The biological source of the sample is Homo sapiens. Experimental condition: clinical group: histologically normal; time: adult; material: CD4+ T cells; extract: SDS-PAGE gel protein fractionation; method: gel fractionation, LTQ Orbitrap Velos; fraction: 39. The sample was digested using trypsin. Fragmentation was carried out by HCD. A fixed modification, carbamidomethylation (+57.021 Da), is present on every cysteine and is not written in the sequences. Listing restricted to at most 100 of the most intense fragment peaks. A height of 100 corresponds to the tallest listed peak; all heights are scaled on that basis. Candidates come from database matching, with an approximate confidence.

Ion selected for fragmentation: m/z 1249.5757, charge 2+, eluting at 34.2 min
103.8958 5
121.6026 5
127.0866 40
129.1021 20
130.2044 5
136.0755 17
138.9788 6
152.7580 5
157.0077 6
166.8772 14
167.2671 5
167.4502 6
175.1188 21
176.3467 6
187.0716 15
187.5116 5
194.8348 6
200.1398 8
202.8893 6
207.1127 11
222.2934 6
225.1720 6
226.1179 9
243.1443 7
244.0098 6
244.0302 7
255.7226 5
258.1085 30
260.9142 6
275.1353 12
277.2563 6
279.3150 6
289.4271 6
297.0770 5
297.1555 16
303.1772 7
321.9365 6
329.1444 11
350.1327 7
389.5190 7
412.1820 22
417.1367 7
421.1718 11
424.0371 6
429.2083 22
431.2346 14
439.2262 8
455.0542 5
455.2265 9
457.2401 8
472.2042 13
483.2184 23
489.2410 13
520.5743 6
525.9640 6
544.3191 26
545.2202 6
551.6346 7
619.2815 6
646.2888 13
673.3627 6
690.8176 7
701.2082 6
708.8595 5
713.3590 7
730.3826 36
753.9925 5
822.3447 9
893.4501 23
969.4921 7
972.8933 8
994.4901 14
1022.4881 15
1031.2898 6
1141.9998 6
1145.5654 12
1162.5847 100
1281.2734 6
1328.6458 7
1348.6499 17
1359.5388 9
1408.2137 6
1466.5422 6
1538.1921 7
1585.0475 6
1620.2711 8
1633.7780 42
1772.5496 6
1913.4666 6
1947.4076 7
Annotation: imm Y 136.0755, y(1)+ 175.1188, b(2)+ 187.0716, internal AK[Carbamyl] 243.1443, b(3)+ 258.1085, y(2)+ 303.1772, internal YGE 350.1327, b(4)-NH3+ 412.1820, b(4)+ 429.2083, y(3)+ 431.2346, internal PSTGE 472.2042, b(5)-NH3+ 483.2184, y(4)+ 544.3191, b(6)-NH3+ 646.2888, y(5)+ 673.3627, y(6)-NH3+ 713.3590, y(6)+ 730.3826, y(7)+ 893.4501, y(8)+ 994.4901, y(10)-NH3+ 1145.5654, y(10)+ 1162.5847, y(12)+ 1348.6499, y(15)+ 1633.7780
Match: ADAK[Carbamyl]AYSDPSTGEPATYGELQQR
Conf.: probable, 90%
Runners-up: [Carbamyl]-ADAKAYSDPSTGEPATYGELQQR [outside chance, 10%]
The site of the modification is ambiguous.
Modifications: carbamylation on K4; From protein: Plectin (PLEC, Q15149); Organism: Homo sapiens; Order not fixed by the main ion series: A1-D2, A5-D8, P9-T11, G12-E13, P14-A15